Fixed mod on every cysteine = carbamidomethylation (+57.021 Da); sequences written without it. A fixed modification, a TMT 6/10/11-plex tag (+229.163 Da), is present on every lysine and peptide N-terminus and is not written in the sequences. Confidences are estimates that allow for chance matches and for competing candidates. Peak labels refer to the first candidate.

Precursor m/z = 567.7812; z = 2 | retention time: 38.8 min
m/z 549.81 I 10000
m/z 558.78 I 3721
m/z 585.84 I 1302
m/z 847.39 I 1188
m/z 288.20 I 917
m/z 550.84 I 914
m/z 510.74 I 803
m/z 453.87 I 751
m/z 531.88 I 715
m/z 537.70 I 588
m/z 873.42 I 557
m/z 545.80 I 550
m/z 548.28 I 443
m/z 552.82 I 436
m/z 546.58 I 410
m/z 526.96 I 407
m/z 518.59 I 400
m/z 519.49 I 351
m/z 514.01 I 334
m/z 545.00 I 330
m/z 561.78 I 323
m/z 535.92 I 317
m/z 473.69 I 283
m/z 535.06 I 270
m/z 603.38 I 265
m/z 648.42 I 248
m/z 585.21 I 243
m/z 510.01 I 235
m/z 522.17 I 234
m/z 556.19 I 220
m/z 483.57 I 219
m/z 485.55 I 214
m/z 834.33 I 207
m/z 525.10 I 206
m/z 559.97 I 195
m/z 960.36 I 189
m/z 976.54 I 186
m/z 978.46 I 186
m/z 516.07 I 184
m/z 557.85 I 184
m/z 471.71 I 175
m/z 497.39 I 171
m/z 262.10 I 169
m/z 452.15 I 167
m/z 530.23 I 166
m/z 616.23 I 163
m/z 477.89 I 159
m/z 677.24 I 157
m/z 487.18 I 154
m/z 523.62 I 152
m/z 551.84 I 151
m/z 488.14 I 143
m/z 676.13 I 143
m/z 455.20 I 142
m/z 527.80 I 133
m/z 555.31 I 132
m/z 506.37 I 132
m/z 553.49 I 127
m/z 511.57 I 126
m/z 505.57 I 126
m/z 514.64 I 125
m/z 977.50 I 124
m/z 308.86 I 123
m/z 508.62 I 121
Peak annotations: y5+ 648.42, y7+ 834.33, b6+ 873.42, precursor-H2O++ 558.78
Top candidate: AADEQESR
Reliability: highly likely
Lower-ranked matches: -
Modifications: only the fixed ones
Formula: C42[13C]4H76N13[15N]O19
Theoretical neutral mass: 1133.5516 Da
Mass error: -3.3 ppm
Bonds covered: 3 of 7
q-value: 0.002
Neutral mass: 1133.548 Da
Residues whose order the peaks leave open: A2-D3, E4-E6, S7-R8

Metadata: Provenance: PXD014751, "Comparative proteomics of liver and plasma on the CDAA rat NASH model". The analysed material came from Rattus norvegicus. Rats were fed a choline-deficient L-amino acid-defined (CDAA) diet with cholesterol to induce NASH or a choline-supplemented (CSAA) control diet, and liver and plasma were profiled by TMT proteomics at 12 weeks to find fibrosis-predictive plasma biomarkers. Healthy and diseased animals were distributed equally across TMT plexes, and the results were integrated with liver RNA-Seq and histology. Proteolysis was carried out with trypsin. Recorded with CID fragmentation (instrument: Orbitrap Fusion Lumos). Fragments were measured at unit resolution, so match them within 0.5 m/z.